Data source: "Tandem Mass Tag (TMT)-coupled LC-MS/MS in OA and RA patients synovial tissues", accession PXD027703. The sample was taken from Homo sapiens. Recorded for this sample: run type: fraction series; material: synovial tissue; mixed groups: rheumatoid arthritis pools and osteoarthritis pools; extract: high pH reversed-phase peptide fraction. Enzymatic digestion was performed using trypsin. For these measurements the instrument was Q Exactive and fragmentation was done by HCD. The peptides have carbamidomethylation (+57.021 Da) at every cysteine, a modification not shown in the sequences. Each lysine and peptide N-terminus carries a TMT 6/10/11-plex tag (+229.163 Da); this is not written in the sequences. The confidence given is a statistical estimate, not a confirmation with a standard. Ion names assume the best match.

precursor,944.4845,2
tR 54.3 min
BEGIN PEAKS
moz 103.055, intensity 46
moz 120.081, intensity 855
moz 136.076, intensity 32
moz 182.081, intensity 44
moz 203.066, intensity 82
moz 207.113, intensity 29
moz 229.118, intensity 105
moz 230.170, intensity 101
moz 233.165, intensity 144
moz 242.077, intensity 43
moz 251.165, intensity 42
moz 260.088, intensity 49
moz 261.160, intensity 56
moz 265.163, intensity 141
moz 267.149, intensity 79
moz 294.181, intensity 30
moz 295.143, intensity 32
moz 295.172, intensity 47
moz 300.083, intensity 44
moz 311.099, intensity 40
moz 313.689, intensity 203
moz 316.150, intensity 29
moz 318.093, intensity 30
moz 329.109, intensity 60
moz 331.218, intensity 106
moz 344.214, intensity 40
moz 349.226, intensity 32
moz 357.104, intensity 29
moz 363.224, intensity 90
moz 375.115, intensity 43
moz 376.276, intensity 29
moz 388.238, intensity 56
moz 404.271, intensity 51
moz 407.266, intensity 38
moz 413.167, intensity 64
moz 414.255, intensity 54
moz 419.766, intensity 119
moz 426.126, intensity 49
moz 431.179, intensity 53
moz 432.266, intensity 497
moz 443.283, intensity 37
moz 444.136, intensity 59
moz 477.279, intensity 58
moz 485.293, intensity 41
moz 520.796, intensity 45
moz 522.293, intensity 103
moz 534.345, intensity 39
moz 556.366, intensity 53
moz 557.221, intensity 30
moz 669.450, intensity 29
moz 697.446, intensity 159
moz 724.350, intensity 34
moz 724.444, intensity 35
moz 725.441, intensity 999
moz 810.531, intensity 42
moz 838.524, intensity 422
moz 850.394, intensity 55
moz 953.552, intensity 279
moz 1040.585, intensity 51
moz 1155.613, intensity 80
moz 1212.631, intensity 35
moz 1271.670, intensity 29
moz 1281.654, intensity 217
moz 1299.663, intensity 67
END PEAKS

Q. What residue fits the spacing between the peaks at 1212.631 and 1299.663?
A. The residue mass of serine (S) is 87.032, which matches the gap of 87.032.

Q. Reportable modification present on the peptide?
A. None to report.

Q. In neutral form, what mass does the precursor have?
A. Take the m/z, subtract 1.00728, multiply what remains by 2, and you get 1886.954 Da.

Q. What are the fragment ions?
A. y_1 at 182.08, b_1 at 331.22, b_2 at 432.27, b_5 at 725.44, b_6 at 838.52, b_7 at 953.55, b_8 at 1040.59, b_9 at 1155.61, b_10 at 1212.63, b_11 at 1299.66, b_2-H2O at 414.26, b_11-H2O at 1281.65, a_2 at 404.27, a_5 at 697.45, a_6 at 810.53, a_11 at 1271.67, internal DS at 203.07, internal LD at 229.12, internal FL-CO at 233.17, internal SDG-H2O at 242.08, internal SDG at 260.09, internal FL at 261.16, internal FF-CO at 267.15, internal PPV at 294.18, internal FF at 295.14, internal DSD-H2O at 300.08, internal LDS at 316.15, internal DSD at 318.09, internal DSDG at 375.12, internal PPVL at 407.27, internal LDSD at 431.18, internal PPVLD at 522.29, imm. F at 120.08, imm. Y at 136.08, intact tag at 230.17

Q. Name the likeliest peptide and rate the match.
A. TTPPVLDSDGSFFLY
Confidence: very high, 99%

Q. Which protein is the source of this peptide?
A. Immunoglobulin gamma-1 heavy chain (P0DOX5), residues 395 to 409; number of other genes with the same peptide: 2.